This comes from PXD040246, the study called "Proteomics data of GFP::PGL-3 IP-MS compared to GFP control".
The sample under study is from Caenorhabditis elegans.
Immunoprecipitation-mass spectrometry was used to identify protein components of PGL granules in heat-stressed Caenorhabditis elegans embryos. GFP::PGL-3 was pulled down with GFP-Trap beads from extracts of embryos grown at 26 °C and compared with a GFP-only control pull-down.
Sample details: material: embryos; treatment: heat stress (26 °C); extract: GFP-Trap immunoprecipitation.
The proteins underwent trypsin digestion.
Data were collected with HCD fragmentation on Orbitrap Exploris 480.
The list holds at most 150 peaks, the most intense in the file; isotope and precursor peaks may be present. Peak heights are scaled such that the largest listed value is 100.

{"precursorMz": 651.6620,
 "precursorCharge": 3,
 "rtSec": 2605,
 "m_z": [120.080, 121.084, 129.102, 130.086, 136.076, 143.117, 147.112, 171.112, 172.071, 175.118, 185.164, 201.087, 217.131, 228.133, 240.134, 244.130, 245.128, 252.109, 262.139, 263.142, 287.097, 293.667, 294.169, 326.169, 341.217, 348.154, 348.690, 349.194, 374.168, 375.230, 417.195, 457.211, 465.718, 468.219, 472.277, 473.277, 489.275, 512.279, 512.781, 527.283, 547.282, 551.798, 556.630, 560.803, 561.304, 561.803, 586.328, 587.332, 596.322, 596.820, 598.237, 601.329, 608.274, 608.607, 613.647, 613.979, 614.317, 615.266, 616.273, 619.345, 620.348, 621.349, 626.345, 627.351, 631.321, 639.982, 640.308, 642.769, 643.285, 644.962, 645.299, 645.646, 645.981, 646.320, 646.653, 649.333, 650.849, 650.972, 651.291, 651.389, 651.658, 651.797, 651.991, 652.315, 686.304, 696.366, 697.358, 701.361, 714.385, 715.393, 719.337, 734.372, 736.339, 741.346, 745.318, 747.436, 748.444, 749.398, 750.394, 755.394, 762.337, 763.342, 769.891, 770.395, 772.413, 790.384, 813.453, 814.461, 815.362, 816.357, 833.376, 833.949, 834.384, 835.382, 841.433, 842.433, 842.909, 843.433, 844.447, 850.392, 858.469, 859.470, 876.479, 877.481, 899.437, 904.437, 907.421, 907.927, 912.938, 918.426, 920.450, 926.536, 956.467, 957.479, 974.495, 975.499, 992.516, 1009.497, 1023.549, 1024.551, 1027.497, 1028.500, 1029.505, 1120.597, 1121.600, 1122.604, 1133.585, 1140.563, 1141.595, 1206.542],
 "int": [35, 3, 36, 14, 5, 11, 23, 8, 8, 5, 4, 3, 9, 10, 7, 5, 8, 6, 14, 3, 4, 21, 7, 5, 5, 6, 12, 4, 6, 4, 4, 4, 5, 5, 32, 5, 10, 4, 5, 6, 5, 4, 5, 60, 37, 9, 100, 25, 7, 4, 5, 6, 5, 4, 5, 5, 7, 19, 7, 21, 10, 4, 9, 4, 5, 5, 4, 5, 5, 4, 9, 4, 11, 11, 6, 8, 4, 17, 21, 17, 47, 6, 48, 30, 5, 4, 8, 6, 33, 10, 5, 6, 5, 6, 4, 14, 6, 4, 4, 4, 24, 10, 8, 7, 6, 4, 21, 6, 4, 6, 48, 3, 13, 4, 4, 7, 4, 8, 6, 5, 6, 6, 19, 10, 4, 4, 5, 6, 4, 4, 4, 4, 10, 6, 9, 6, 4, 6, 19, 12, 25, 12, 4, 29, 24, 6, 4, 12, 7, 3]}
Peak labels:
147.11 → y1 +K
262.14 → y2 +D
472.28 → y4 +PL
619.35 → y5 +F
747.44 → y6 +K
876.48 → y7 +E
1023.55 → y8 +F
512.28 → y8^2
1120.60 → y9 +P
560.80 → y9^2
596.32 → y10^2 +A
734.37 → y12^2 +EF
769.89 → y13^2 +A
833.95 → y14^2 +K
613.65 → y16^3 +GD
172.07 → b2 +NG
287.10 → b3 +D
615.27 → b6 +KAE
762.34 → b7 +F
833.38 → b8 +A
417.20 → b8^2
465.72 → b9^2 +P
1206.54 → b11 +FE
741.35 → b13^2 +KF
129.10 → y1-H2O
130.09 → y1-NH3
244.13 → y2-H2O
601.33 → y5-H2O
858.47 → y7-H2O
551.80 → y9-H2O^2
468.22 → b5-H2O
598.24 → b6-NH3
745.32 → b7-NH3
815.36 → b8-H2O
816.36 → b8-NH3
457.21 → b9-NH3^2
645.98 → parent-NH3^3
651.66 → parent^3
201.09 → int(AE)
217.13 → int(PF-CO)
245.13 → int(PF)
326.17 → int(PLD)
348.15 → int(AEF)
374.17 → int(PFE)
649.33 → int(PFEKF)
120.08 → imm. F
121.08 → imm. F isotope
263.14 → y2 isotope
473.28 → y4 isotope
512.78 → y8^2 isotope
561.30 → y9^2 isotope
561.80 → y9^2 2nd isotope
596.82 → y10^2 isotope
613.98 → y16^3 isotope
614.32 → y16^3 2nd isotope
616.27 → b6 isotope
620.35 → y5 isotope
621.35 → y5 2nd isotope
646.32 → parent-NH3^3 isotope
646.65 → parent-NH3^3 2nd isotope
651.99 → parent^3 isotope
748.44 → y6 isotope
763.34 → b7 isotope
770.40 → y13^2 isotope
834.38 → b8 isotope
835.38 → b8 2nd isotope
859.47 → y7-H2O isotope
877.48 → y7 isotope
1024.55 → y8 isotope
1121.60 → y9 isotope
1122.60 → y9 2nd isotope
Best match: NGDKAEFAPFEKFPLDK - near certain, 99%
Molecular formula: C91H133N21O27
Mass error: -1.9 ppm
Intensity explained: 55%
Backbone bonds with an ion: 15 of 16
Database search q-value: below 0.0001
Observed mass: 1951.964 Da
Order not fixed by the main ion series: P14-L15